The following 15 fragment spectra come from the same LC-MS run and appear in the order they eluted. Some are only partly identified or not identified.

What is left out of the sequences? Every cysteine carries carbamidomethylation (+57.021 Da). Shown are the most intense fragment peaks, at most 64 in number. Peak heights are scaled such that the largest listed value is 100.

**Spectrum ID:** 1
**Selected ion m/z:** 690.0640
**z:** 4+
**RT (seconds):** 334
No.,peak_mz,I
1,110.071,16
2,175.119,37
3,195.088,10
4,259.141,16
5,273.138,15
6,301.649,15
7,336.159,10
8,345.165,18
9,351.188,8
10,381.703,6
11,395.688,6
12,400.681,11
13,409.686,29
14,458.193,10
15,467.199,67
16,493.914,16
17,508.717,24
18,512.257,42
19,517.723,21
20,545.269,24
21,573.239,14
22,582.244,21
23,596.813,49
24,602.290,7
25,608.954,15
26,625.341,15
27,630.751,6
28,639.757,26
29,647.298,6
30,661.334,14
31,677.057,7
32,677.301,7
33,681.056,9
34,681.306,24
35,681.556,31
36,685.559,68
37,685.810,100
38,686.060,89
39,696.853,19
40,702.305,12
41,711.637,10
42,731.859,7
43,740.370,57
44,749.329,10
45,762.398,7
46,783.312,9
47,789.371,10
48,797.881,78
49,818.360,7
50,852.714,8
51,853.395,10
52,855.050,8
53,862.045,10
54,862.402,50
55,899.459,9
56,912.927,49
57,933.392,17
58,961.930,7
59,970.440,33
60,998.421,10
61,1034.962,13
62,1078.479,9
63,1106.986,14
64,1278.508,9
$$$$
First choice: GHRGHGSEDTEDSAEHRHHLP(ox)SHR
Match confidence: 55%
Alternatives: GHRGHGSEDTEDSAEHRHHLPSH(ox)R (prob. 20%)
Localization is not certain.
Fragment assignments (first sequence): y1 (175.119); y4 (512.257); y5 (625.341); y6 (762.398); y6++ (381.703); y7 (899.459); y9++ (596.813); y10++ (661.334); y11++ (696.853); y12++ (740.370); y12+++ (493.914); y13++ (797.881); y14++ (862.402); y15++ (912.927); y15+++ (608.954); y16++ (970.440); y16+++ (647.298); y17++ (1034.962); y18++ (1078.479); y19++ (1106.986); y22+++ (855.050); b2 (195.088); b3 (351.188); b5 (545.269); b5++ (273.138); b6 (602.290); b6++ (301.649); b7++ (345.165); b8 (818.360); b8++ (409.686); b9 (933.392); b9++ (467.199); b10++ (517.723); b11++ (582.244); b12 (1278.508); b12++ (639.757); b15++ (783.312); b18++ (998.421); b19+++ (711.637); b20+++ (749.329); y12-NH3++ (731.859); y13-NH3++ (789.371); y14-H2O++ (853.395); y16-NH3++ (961.930); b7-H2O++ (336.159); b8-H2O++ (400.681); b9-H2O++ (458.193); b10-H2O++ (508.717); b11-H2O++ (573.239); b12-H2O++ (630.751); p-H2O++++ (685.559); p-NH3++++ (685.810); imm(H) (110.071); p-NH3++++ M+1 (686.060)

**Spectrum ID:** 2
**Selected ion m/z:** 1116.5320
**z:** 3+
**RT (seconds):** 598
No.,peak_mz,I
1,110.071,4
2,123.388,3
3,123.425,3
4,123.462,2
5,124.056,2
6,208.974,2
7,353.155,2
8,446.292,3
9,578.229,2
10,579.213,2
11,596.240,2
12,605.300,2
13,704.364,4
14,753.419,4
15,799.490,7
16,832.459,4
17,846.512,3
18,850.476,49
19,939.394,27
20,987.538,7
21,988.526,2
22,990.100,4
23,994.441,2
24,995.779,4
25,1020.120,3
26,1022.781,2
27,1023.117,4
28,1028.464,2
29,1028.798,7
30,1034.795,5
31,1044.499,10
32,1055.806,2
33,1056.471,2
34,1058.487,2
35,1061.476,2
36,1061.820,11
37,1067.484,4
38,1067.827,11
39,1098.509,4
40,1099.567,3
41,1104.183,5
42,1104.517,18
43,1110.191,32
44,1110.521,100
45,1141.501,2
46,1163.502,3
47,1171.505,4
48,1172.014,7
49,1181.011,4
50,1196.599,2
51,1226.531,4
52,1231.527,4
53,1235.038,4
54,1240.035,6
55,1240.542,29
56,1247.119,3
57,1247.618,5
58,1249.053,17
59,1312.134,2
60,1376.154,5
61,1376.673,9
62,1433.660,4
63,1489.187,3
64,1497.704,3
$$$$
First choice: QSHQDEETGHGQRGSIKEMSHHPP(ox)GHTVVK picked at isotope +1
Match confidence: 85%
Mods: oxidation on P24
Explained intensity: 64%
Fragment assignments: y4 (446.292); y7 (753.419); y8 (850.476); y9 (987.538); y20++ (1099.567); y22++ (1196.599); y23++ (1247.119); y25++ (1376.154); y26++ (1433.660); y27++ (1497.704); y28+++ (1044.499); b3 (353.155); b5 (596.240); b22++ (1249.053); y8-H2O (832.459); y27-NH3++ (1489.187); b5-H2O (578.229); b5-NH3 (579.213); b18-NH3++ (994.441); b21-H2O++ (1171.505); b21-NH3++ (1172.014); b22-H2O++ (1240.035); b22-NH3++ (1240.542); p-H2O+++ (1110.191); p-NH3+++ (1110.521); internal PP(ox)GHTV (605.300); imm(H) (110.071); y23++ M+1 (1247.618)

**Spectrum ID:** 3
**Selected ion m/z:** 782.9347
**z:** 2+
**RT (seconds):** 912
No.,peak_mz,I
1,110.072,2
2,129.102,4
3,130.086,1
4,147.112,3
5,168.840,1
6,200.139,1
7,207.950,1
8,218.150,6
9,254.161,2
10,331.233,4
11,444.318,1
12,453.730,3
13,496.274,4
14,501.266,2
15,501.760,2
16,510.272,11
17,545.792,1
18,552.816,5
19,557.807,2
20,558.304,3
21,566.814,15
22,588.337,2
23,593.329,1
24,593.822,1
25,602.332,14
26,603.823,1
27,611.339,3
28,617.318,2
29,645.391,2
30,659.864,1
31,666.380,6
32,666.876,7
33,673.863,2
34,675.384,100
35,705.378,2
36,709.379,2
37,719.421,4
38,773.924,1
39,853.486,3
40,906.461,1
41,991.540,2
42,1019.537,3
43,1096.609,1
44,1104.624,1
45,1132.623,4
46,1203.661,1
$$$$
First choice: VDPRKDAHSNLLAK picked at isotope +1
Match confidence: 99%
Mods: none
Explained intensity: 63%
Fragment assignments: y1 (147.112); y2 (218.150); y3 (331.233); y4 (444.318); y6 (645.391); y8 (853.486); y10 (1096.609); y12++ (675.384); b11++ (617.318); b12++ (673.863); b13++ (709.379); y1-H2O (129.102); y1-NH3 (130.086); y2-H2O (200.139); y12-H2O++ (666.380); y12-NH3++ (666.876); p-NH3++ (773.924); internal PR (254.161); internal PRKDAH (705.378); imm(H) (110.072)

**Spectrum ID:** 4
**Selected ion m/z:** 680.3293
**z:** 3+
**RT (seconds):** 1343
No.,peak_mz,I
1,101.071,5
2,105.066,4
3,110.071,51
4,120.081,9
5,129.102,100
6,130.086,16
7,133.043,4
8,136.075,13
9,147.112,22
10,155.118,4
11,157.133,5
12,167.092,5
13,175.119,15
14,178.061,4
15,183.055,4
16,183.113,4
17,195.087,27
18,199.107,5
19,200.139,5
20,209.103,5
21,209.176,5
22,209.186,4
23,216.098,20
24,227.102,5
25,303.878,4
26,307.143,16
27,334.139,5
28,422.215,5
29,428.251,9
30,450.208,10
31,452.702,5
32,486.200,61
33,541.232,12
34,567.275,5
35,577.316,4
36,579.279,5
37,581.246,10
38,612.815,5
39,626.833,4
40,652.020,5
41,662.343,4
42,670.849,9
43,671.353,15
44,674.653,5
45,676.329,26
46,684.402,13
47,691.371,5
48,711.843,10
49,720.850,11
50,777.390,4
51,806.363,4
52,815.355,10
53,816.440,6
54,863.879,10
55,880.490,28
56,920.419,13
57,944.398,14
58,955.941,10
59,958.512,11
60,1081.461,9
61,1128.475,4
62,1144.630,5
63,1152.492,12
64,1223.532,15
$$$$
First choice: unknown

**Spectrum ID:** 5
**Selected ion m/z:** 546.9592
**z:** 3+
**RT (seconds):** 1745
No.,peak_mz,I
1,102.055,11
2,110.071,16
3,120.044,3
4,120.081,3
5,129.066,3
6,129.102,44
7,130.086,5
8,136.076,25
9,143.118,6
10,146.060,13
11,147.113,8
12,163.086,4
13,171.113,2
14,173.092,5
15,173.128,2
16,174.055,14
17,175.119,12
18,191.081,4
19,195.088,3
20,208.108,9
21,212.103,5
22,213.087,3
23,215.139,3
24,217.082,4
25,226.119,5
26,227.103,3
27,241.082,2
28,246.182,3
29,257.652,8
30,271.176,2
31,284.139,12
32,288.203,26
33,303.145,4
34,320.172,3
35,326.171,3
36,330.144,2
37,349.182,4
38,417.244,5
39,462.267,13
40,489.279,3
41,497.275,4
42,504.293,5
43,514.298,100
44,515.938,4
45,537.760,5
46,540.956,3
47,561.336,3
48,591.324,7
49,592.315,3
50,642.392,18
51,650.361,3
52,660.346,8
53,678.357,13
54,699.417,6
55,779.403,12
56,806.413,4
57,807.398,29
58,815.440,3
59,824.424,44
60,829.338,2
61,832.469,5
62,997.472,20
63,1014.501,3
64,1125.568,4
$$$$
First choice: YRALSSEW(kyn)KPEIR
Match confidence: 90%
Mods: oxidation to kynurenine on W8
Explained intensity: 54%
Fragment assignments: y1 (175.119); y2 (288.203); y3 (417.244); y4 (514.298); y4++ (257.652); y5 (642.392); y6 (832.469); y11++ (660.346); b2 (320.172); b4 (504.293); b5 (591.324); b6 (678.357); b7 (807.398); b8 (997.472); b9 (1125.568); y2-NH3 (271.176); y4-NH3 (497.275); y6-NH3 (815.440); b2-NH3 (303.145); a6 (650.361); a7 (779.403); p-H2O+++ (540.956); internal SE (217.082); internal PE (227.103); imm(E) (102.055); imm(Y) (136.076)

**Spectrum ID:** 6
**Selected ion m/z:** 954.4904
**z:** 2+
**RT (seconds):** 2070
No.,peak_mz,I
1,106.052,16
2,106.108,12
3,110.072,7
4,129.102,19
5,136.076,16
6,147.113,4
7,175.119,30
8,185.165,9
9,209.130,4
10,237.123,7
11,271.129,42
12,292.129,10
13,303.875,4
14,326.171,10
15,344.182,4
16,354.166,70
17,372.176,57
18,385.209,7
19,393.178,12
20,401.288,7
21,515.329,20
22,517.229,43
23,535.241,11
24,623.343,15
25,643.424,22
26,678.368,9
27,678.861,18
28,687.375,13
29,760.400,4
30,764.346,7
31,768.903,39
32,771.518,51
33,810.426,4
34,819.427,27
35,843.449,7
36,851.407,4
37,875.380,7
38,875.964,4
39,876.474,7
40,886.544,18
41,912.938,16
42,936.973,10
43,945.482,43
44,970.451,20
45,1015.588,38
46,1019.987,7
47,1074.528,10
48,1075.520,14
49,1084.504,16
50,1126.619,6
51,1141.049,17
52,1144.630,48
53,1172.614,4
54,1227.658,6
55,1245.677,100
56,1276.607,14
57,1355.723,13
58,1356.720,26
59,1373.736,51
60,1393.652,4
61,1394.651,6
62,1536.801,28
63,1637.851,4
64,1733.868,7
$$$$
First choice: (fo)-ELTYQTEEDKKNLLR
Match confidence: 90%
Mods: formylation on the N-terminus
Explained intensity: 79%
Fragment assignments: y1 (175.119); y3 (401.288); y4 (515.329); y5 (643.424); y6 (771.518); y7 (886.544); y8 (1015.588); y9 (1144.630); y10 (1245.677); y10++ (623.343); y11 (1373.736); y11++ (687.375); y12 (1536.801); y12++ (768.903); y13 (1637.851); y13++ (819.427); y14++ (875.964); b2 (271.129); b3 (372.176); b4 (535.241); b6 (764.346); b11 (1393.652); b14 (1733.868); y9-H2O (1126.619); y10-H2O (1227.658); y11-H2O (1355.723); y11-NH3 (1356.720); y11-H2O++ (678.368); y11-NH3++ (678.861); y13-H2O++ (810.426); b3-H2O (354.166); b4-H2O (517.229); b7-H2O (875.380); a3 (344.182); p-H2O++ (945.482); internal YQ (292.129); internal TYQ (393.178); imm(Y) (136.076); b11 M+1 (1394.651)

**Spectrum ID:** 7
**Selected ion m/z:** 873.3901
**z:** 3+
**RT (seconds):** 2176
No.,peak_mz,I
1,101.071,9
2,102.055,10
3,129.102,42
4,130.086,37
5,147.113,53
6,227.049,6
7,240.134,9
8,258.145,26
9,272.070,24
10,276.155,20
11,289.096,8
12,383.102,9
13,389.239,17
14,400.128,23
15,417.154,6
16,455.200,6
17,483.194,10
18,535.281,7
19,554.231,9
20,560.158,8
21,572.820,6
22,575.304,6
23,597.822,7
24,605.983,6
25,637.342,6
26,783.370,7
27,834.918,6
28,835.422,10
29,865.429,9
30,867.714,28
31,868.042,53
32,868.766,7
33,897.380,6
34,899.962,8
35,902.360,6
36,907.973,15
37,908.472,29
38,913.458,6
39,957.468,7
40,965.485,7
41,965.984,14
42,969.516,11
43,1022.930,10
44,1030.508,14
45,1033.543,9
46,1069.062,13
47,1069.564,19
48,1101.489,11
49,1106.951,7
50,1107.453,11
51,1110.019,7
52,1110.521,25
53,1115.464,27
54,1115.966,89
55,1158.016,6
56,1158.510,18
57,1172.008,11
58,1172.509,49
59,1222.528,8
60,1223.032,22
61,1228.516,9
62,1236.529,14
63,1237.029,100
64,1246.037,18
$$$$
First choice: CQQ(-nh3)CEDQQREEATRLQGELEK
Match confidence: 60%
Alternatives: CQ(-nh3)QCEDQQREEATRLQGELEK (prob. 10%)
Localization is not certain.
Fragment assignments (first sequence): y1 (147.113); y2 (276.155); y3 (389.239); y5 (575.304); y10++ (572.820); y11++ (637.342); y15++ (907.973); y16++ (965.485); y18++ (1110.019); b2 (289.096); b3 (400.128); b4 (560.158); b18++ (1115.464); b19++ (1172.008); b20++ (1236.529); y1-H2O (129.102); y1-NH3 (130.086); y2-H2O (258.145); y14-NH3++ (835.422); b2-NH3 (272.070); b3-NH3 (383.102); b18-NH3++ (1106.951); p-NH3+++ (867.714); imm(Q) (101.071); imm(E) (102.055); p-NH3+++ M+1 (868.042); y15++ M+1 (908.472); y16++ M+1 (965.984); b18-NH3++ M+1 (1107.453)

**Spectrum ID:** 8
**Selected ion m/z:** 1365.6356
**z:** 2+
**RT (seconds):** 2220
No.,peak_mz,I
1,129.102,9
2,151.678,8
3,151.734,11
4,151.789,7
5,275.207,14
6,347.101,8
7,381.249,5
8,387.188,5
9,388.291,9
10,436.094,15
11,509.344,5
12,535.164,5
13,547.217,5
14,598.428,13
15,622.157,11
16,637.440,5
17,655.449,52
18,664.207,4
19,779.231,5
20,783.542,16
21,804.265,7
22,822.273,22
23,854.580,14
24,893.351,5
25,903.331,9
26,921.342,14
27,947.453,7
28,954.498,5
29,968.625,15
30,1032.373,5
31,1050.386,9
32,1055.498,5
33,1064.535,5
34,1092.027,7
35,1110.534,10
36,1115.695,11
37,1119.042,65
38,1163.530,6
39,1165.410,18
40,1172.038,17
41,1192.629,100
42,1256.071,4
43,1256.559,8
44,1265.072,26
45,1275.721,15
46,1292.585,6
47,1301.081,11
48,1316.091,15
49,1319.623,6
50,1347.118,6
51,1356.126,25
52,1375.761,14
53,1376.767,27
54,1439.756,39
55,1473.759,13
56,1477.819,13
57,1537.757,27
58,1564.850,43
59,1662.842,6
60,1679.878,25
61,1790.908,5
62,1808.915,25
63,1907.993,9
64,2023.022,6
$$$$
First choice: SLGECCDVEDSTTCFNAKGPLLKK picked at isotope +1
Match confidence: 99%
Mods: only the fixed ones
Explained intensity: 59%
Fragment assignments: y2 (275.207); y3 (388.291); y5 (598.428); y6 (655.449); y7 (783.542); y8 (854.580); y9 (968.625); y10 (1115.695); y11 (1275.721); y12 (1376.767); y13 (1477.819); y14 (1564.850); y15 (1679.878); y16 (1808.915); y17 (1907.993); y17++ (954.498); y18 (2023.022); y19++ (1092.027); y20++ (1172.038); y22++ (1265.072); b4 (387.188); b5 (547.217); b7 (822.273); b8 (921.342); b9 (1050.386); b10 (1165.410); y1-H2O (129.102); y15-NH3 (1662.842); y16-H2O (1790.908); y20-NH3++ (1163.530); y22-H2O++ (1256.071); y22-NH3++ (1256.559); b7-H2O (804.265); b8-H2O (903.331); b9-H2O (1032.373); a8 (893.351); p-H2O++ (1356.126); internal GEC (347.101); internal GPLL (381.249); internal CCD (436.094); internal CCDV (535.164)

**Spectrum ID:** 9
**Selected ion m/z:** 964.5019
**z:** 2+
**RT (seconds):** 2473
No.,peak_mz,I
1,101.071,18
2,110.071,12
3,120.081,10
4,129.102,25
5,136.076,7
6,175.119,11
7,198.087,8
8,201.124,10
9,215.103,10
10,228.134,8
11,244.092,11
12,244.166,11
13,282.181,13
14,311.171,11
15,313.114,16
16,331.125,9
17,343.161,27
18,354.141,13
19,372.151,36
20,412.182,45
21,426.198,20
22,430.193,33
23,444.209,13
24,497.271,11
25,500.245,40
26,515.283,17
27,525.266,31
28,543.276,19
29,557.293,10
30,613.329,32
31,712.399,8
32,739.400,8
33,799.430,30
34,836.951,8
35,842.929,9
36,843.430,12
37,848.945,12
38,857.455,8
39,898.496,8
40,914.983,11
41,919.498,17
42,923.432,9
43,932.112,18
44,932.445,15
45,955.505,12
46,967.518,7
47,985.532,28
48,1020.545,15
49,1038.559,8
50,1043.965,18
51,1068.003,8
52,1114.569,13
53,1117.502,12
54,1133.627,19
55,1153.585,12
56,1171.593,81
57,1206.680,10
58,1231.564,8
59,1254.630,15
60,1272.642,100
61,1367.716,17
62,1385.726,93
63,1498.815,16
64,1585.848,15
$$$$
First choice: VDQSILTGESVSVIKHTD
Match confidence: 99%
Mods: none
Explained intensity: 72%
Cleavage: one end was not made by the enzyme
Fragment assignments: y3 (372.151); y4 (500.245); y5 (613.329); y6 (712.399); y7 (799.430); y8 (898.496); y9 (985.532); y10 (1114.569); y11 (1171.593); y12 (1272.642); y13 (1385.726); y14 (1498.815); y15 (1585.848); y16++ (857.455); b2 (215.103); b3 (343.161); b4 (430.193); b5 (543.276); y3-H2O (354.141); y9-H2O (967.518); y11-H2O (1153.585); y12-H2O (1254.630); y13-H2O (1367.716); y16-NH3++ (848.945); b4-H2O (412.182); b5-H2O (525.266); b7-H2O (739.400); a5 (515.283); p-H2O++ (955.505); internal SI (201.124); internal DQ (244.092); internal DQS-H2O (313.114); internal DQS (331.125); internal DQSI (444.209); imm(Q) (101.071); imm(H) (110.071)

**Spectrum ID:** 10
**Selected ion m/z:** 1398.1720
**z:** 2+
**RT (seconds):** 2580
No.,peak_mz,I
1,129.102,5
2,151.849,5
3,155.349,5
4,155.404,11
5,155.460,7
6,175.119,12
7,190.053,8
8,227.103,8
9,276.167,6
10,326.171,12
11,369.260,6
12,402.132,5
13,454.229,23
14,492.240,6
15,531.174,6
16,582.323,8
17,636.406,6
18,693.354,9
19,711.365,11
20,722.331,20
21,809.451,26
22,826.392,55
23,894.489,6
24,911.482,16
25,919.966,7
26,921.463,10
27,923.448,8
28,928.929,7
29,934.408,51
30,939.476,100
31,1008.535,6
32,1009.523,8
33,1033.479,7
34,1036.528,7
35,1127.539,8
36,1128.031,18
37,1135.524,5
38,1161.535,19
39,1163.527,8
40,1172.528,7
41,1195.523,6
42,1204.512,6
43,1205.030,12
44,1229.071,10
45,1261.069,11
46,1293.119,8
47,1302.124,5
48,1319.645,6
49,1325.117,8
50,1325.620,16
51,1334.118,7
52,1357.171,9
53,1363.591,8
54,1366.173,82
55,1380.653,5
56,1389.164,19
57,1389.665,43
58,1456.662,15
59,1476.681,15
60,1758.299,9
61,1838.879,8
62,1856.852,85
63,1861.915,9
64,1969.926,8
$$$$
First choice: LVRPEVDVM(ox)CTAFHDN(deam)EETFLKK
Match confidence: 80%
Fragment assignments: y5 (636.406); y7 (894.489); y8 (1009.523); b3 (369.260); b7 (809.451); b21++ (1261.069); b22++ (1325.117); y1-H2O (129.102); y20-H2O++ (1205.030); b20-H2O++ (1195.523); p-CH4SO++ (1366.173); p-H2O++ (1389.164); p-NH3++ (1389.665); b22++ M+1 (1325.620)

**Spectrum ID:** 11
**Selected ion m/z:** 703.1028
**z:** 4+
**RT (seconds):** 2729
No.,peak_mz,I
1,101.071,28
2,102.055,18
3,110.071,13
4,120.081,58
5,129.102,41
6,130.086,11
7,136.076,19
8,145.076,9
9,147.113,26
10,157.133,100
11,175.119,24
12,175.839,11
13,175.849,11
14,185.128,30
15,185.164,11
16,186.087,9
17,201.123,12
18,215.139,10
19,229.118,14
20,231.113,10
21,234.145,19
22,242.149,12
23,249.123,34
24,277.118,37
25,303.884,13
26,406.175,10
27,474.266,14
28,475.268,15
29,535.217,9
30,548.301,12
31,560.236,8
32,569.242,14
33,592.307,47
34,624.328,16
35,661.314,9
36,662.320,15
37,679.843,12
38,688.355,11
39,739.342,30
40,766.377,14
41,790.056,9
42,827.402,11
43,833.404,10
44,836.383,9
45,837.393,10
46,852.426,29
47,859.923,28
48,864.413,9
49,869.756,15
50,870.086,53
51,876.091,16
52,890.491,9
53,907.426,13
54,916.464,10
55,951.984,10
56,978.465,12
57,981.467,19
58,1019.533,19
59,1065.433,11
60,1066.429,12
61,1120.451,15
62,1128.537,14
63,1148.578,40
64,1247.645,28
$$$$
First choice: ALQEAHQ(deam)QALDDLQVEEDKVNSLSK
Match confidence: 35%
Alternatives: ALQEAHQQ(deam)ALDDLQVEEDKVNSLSK (prob. 35%); ALQ(deam)EAHQQALDDLQVEEDKVNSLSK (prob. 25%)
Localization is not certain.
Fragment assignments (first sequence): y1 (147.113); y2 (234.145); y5 (548.301); y8 (890.491); y9 (1019.533); y10 (1148.578); y11 (1247.645); y11++ (624.328); y12++ (688.355); y15++ (859.923); y16++ (916.464); y17++ (951.984); y20+++ (766.377); y21+++ (790.056); b2 (185.128); b8 (907.426); b9 (978.465); y1-H2O (129.102); y1-NH3 (130.086); y12-NH3++ (679.843); a2 (157.133); imm(Q) (101.071); imm(E) (102.055); imm(H) (110.071)

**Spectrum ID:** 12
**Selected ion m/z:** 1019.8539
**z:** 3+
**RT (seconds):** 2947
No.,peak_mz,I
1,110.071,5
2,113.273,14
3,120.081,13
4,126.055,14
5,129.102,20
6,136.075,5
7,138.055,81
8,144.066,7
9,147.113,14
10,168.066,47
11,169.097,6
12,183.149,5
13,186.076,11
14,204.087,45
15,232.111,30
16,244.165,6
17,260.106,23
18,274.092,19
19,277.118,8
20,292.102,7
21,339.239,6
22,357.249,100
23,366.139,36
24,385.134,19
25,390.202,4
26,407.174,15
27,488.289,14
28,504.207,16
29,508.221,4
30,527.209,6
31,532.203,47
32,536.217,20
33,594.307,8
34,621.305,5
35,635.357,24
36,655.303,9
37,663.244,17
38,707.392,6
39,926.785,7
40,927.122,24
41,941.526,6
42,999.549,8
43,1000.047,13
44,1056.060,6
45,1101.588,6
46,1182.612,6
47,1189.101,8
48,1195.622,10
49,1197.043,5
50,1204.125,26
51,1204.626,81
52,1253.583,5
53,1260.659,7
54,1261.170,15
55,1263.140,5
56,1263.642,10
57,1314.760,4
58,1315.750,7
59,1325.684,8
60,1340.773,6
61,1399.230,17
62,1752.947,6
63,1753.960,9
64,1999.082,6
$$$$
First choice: CVFELPAENDKPHDVEINKIISTTASK picked at isotope +2
Match confidence: 40%
Alternatives: CVFELPAEN(deam)DKPHDVEINKIISTTASK picked at isotope +1 (prob. 40%); CVFELPAENDKPHDVEIN(deam)KIISTTASK picked at isotope +1 (prob. 10%)
Either deamidation, or the instrument picked a heavier isotope.
Fragment assignments (first sequence): y1 (147.113); y6 (594.307); y7 (707.392); y16 (1752.947); y22++ (1204.125); y23++ (1260.659); b2 (260.106); b3 (407.174); b4 (536.217); y1-H2O (129.102); y22-NH3++ (1195.622); a2 (232.111); a4 (508.221); imm(H) (110.071); imm(F) (120.081); y22++ M+1 (1204.626); y23++ M+1 (1261.170); y16 M+1 (1753.960)

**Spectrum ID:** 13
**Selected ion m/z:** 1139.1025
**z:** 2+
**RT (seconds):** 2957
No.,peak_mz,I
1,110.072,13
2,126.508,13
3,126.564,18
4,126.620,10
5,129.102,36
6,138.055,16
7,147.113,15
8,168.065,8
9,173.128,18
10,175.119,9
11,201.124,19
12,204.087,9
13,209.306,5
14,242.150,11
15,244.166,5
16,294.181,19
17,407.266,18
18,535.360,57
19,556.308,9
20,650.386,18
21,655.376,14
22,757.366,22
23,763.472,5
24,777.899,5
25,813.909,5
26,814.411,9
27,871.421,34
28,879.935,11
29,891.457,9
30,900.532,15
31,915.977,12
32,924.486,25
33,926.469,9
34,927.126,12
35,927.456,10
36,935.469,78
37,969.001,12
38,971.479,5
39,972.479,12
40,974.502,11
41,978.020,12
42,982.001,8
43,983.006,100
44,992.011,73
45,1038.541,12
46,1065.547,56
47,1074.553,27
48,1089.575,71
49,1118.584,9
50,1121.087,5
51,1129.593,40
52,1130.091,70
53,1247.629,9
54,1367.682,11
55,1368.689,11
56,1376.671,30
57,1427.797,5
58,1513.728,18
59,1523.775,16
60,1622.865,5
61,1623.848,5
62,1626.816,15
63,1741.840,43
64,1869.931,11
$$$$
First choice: SIIDQYELREEHLDKIFK picked at isotope +1
Match confidence: 99%
Mods: none
Explained intensity: 71%
Fragment assignments: y1 (147.113); y2 (294.181); y3 (407.266); y4 (535.360); y5 (650.386); y6 (763.472); y7 (900.532); y11 (1427.797); y14++ (924.486); y15++ (982.001); y16++ (1038.541); b2 (201.124); b9 (1118.584); b10 (1247.629); b11 (1376.671); b12 (1513.728); b12++ (757.366); b13 (1626.816); b13++ (813.909); b14 (1741.840); b14++ (871.421); b15 (1869.931); b15++ (935.469); b16++ (992.011); b17++ (1065.547); y1-H2O (129.102); y14-NH3++ (915.977); b15-H2O++ (926.469); b16-H2O++ (983.006); a2 (173.128); p-H2O++ (1129.593); p-NH3++ (1130.091); imm(H) (110.072); b13++ M+1 (814.411)

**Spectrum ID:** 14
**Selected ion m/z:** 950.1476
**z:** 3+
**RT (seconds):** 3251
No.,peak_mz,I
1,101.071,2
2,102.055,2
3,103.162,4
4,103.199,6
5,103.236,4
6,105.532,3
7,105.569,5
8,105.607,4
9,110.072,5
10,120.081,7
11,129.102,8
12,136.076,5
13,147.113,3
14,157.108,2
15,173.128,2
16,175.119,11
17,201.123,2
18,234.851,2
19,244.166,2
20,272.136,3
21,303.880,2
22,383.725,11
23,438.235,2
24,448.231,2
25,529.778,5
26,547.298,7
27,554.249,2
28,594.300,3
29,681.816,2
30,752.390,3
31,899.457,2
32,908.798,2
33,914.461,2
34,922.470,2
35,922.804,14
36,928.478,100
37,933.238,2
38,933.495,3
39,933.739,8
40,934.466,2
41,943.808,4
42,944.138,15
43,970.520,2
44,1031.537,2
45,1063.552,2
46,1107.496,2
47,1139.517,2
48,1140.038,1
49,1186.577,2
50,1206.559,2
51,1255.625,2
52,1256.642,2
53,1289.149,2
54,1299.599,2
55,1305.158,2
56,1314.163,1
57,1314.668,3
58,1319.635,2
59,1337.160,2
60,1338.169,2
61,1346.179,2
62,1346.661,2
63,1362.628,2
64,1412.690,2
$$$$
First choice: RDGFVM(ox)GEGAAVLVLEEYEHAVQRR picked at isotope +1
Match confidence: 90%
Mods: oxidation on M6
Explained intensity: 61%
Fragment assignments: y1 (175.119); y6++ (383.725); y8++ (529.778); y9++ (594.300); y17++ (970.520); y19++ (1063.552); b2 (272.136); b11 (1107.496); b11++ (554.249); b12 (1206.559); b13 (1319.635); b24++ (1337.160); y1-H2O (157.108); y10-NH3 (1299.599); y11-NH3 (1412.690); y16-NH3++ (933.495); p-CH4SO+++ (928.478); p-H2O+++ (943.808); p-NH3+++ (944.138); imm(Q) (101.071); imm(E) (102.055); imm(H) (110.072); imm(F) (120.081); imm(Y) (136.076)

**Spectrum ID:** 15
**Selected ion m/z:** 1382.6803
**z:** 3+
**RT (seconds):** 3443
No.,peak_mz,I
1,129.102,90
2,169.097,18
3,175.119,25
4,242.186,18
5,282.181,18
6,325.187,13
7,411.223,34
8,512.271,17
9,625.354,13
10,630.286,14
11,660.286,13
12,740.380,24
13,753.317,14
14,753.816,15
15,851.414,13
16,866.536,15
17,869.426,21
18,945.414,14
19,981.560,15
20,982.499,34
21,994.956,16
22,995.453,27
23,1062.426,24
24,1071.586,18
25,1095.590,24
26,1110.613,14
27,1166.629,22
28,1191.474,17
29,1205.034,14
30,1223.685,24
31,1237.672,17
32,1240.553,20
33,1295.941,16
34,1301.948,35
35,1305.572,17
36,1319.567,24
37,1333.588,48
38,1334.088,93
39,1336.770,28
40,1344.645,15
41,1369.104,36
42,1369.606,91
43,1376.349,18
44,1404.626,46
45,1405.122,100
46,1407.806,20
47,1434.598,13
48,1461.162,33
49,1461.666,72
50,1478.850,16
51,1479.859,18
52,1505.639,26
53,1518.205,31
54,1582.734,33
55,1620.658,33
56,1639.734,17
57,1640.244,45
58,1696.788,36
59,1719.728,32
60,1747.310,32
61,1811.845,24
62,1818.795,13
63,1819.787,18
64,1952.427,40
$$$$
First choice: LKPALETLDELLAAGEAGTFDVAVVDADKENCSAYYER picked at isotope +2
Match confidence: 99%
Mods: only the fixed ones
Explained intensity: 67%
Fragment assignments: y1 (175.119); y4 (630.286); y8 (1062.426); y9 (1191.474); y10 (1319.567); y10++ (660.286); y11 (1434.598); y12 (1505.639); y12++ (753.317); y13 (1620.658); y14 (1719.728); y15 (1818.795); y16++ (945.414); y17++ (994.956); y21++ (1205.034); y22++ (1240.553); y24++ (1333.588); y25++ (1369.104); y26++ (1404.626); y27++ (1461.162); y30++ (1639.734); b2 (242.186); b8 (866.536); b9 (981.560); b10 (1110.613); b11 (1223.685); b12 (1336.770); b13 (1407.806); b14 (1478.850); internal PAL (282.181); internal PALE (411.223); internal PALET (512.271); internal PALETL (625.354); y12++ M+1 (753.816); y17++ M+1 (995.453); y24++ M+1 (1334.088); y25++ M+1 (1369.606); y26++ M+1 (1405.122); y27++ M+1 (1461.666); b14 M+1 (1479.859); y30++ M+1 (1640.244); y15 M+1 (1819.787)

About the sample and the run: Organism: Homo sapiens. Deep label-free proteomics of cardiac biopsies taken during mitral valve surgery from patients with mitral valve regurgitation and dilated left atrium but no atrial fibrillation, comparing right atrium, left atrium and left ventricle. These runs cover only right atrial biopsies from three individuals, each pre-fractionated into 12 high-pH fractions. Sample conditions: material: right atrium biopsy; clinical group: mitral valve regurgitation; fraction: 10. The protease here was trypsin. The fragmentation method was HCD, and the measurements were made on Q Exactive.